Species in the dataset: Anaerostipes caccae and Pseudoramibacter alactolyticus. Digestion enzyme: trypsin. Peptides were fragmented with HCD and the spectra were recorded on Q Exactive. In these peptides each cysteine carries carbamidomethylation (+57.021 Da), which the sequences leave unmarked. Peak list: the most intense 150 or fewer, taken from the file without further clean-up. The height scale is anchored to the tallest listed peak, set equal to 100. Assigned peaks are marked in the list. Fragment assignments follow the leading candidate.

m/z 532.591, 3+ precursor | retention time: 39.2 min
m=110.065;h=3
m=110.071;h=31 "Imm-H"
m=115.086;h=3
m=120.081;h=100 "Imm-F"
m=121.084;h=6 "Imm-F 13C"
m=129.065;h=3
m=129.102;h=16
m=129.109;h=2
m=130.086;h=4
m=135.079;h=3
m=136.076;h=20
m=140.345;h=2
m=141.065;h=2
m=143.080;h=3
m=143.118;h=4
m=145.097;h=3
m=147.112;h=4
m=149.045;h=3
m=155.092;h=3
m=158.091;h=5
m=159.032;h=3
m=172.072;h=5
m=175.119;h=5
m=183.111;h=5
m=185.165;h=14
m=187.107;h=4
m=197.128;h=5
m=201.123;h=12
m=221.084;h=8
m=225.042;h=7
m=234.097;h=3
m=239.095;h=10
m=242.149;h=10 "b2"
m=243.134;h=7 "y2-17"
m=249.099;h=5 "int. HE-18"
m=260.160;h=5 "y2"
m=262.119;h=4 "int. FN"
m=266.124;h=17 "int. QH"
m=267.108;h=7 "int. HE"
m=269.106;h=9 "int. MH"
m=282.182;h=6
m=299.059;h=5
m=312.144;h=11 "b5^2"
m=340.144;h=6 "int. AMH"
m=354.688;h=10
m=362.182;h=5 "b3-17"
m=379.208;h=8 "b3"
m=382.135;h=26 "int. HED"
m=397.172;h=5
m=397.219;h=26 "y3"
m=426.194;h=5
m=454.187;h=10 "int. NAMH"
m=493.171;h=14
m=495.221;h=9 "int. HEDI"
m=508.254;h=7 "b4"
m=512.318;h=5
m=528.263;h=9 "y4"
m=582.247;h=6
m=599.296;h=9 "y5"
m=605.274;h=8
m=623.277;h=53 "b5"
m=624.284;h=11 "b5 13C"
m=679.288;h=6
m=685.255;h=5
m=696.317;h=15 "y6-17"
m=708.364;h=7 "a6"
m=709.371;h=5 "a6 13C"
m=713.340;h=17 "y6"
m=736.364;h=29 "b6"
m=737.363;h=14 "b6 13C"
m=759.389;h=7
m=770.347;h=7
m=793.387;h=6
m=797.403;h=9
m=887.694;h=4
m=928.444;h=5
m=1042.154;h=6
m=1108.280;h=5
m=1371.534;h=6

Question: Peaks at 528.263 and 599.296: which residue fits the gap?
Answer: gap=71.033; residue=alanine (A); residue mass=71.037

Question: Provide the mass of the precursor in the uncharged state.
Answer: 1594.751 Da, where the mass equals 3 times (m/z − 1.00728).

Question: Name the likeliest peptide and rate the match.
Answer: IQHEDIFNAMHQI
How sure: confident, 99%

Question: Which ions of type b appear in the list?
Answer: b2, b3, b4, b5 and b6.

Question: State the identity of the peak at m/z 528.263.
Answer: m/z 528.263 is y4: the last 4 residues (MHQI), charge 1+.